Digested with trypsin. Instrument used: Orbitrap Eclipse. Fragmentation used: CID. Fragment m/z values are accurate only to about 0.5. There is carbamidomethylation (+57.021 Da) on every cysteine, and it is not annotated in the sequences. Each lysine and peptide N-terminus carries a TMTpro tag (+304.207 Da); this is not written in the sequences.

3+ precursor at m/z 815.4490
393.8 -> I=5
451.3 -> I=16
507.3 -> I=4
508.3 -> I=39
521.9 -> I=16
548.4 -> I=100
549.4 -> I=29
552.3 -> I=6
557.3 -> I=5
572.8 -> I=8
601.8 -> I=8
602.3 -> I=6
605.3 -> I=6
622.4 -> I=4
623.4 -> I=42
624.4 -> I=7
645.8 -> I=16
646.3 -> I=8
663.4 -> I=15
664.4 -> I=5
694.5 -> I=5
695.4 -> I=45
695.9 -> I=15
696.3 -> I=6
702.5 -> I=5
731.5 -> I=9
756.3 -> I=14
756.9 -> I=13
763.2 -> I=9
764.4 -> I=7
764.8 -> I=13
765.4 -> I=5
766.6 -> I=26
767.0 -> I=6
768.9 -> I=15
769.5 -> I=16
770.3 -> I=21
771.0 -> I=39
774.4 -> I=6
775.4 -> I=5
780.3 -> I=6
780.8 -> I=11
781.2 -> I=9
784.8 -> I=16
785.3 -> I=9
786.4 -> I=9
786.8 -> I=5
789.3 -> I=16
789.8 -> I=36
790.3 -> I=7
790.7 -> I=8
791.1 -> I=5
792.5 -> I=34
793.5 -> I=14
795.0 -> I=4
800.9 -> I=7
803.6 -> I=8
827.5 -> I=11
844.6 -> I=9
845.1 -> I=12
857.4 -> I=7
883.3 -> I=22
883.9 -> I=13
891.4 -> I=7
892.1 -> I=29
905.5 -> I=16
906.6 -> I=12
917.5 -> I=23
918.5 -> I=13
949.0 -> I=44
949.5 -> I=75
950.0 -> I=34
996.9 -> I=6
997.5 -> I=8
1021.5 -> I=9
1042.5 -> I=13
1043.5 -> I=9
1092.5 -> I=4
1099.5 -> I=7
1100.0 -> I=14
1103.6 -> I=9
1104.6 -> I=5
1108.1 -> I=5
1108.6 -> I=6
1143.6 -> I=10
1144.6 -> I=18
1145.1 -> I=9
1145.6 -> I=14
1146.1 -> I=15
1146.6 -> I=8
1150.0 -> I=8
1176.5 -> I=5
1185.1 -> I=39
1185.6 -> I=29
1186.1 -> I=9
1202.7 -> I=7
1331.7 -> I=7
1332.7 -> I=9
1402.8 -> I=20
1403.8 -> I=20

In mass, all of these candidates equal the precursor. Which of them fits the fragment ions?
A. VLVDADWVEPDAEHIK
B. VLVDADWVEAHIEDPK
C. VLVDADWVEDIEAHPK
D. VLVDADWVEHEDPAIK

B.

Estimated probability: 99%
Fragment ions: 451.3: y1 | 548.4: y2 | 663.4: y3 | 792.5: y4 | 905.5: y5 | 1042.5: y6 | 521.9: y6 2+ | 557.3: y7 2+ | 857.4: y12 2+ | 1021.5: y15 2+ | 731.5: b4 | 917.5: b6 | 1103.6: b7 | 1202.7: b8 | 601.8: b8 2+ | 1331.7: b9 | 1402.8: b10 | 770.3: b11 2+ | 891.4: b13 2+ | 949.0: b14 2+ | 997.5: b15 2+ | 646.3: y3-NH3 | 774.4: y4-H2O | 549.4: y2 13C | 664.4: y3 13C | 793.5: y4 13C | 906.6: y5 13C | 918.5: b6 13C | 1043.5: y6 13C | 1104.6: b7 13C | 1403.8: b10 13C